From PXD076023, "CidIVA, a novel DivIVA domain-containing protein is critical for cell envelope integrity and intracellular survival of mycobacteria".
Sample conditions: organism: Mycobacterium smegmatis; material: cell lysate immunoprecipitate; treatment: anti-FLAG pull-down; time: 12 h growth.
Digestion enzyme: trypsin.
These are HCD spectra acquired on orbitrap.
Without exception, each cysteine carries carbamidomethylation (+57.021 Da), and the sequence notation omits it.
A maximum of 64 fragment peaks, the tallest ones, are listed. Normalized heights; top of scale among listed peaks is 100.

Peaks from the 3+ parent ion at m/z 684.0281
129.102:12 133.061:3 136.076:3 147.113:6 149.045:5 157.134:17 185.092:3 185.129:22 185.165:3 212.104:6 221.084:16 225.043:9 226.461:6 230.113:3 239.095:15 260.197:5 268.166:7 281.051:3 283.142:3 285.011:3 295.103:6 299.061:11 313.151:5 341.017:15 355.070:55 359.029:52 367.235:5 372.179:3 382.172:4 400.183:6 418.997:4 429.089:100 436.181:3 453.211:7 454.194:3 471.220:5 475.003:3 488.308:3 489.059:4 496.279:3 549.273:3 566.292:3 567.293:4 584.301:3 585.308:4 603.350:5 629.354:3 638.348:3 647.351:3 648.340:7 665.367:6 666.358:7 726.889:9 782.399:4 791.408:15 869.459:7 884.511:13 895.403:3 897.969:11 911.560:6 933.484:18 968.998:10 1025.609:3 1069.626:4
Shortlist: {"IAAGGVEGGGPDGKPALDVELK": "fairly high, 90%"}
Modified residues: none
Molecular formula: C89H148N24O31
Calculated mass: 2049.0742 Da
Mass error: -5.7 ppm
Bonds covered: 11 of 21
Neutral mass: 2049.062 Da
Assignments:
147.113,y1 +K
260.197,y2 +L
488.308,y4 +VE
884.511,y8
1069.626,y10 +GK
726.889,y15++
791.408,y16++ +E
869.459,y18++ +GV
897.969,y19++ +G
933.484,y20++ +A
968.998,y21++ +A
185.129,b2 +IA
129.102,y1-H2O
782.399,y16-H2O++
157.134,a2
212.104,int. GGP
496.279,int. PALDV
566.292,int. PDGKPA